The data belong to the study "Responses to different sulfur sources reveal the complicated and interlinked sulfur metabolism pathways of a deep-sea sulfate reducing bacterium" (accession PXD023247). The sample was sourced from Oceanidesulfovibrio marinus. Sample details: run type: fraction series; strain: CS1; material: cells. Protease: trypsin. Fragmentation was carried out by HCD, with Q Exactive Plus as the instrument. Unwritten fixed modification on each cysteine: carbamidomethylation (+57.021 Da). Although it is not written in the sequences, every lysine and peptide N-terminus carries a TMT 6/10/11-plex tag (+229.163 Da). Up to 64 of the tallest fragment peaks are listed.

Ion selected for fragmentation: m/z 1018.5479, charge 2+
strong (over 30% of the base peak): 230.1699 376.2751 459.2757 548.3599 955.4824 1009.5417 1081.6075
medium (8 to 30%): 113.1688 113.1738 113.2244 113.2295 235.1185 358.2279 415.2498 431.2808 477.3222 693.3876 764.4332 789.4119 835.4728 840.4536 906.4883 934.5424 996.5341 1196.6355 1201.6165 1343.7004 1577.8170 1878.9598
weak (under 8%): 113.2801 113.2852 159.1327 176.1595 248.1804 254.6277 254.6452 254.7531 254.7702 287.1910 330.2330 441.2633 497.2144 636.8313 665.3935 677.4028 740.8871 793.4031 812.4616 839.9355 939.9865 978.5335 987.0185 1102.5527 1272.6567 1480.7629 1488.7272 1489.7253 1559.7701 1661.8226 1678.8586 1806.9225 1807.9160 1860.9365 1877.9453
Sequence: GATPHFDFVASEATK
Match confidence: 99%
Chemical formula: C87[13C]8H144N20[15N]2O27
Calculated mass: 2035.0780 Da
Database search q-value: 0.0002
Organism: Oceanidesulfovibrio marinus
Measured neutral mass: 2035.081 Da
Residues the ladder does not order: none
Assigned peaks: tag ion (230.1699), internal-PH (235.1185), b1 (287.1910), a2 (330.2330), b2 (358.2279), y1 (376.2751), a3 (431.2808), b3-H2O (441.2633), b3 (459.2757), y2 (477.3222), internal-PHFD (497.2144), y3 (548.3599), b10++ (636.8313), a5 (665.3935), y4 (677.4028), b5 (693.3876), y11++ (740.8871), y5 (764.4332), y12++ (789.4119), a6 (812.4616), y6 (835.4728), y13++ (839.9355), b6 (840.4536), y7 (934.5424), b7 (955.4824), precursor-H2O++ (1009.5417), y8 (1081.6075), b8 (1102.5527), y9 (1196.6355), b9 (1201.6165), b10 (1272.6567), y10 (1343.7004), y11 (1480.7629), b12 (1488.7272), b12 iso1 (1489.7253), b13 (1559.7701), y12 (1577.8170), y13-NH3 (1661.8226), y13 (1678.8586)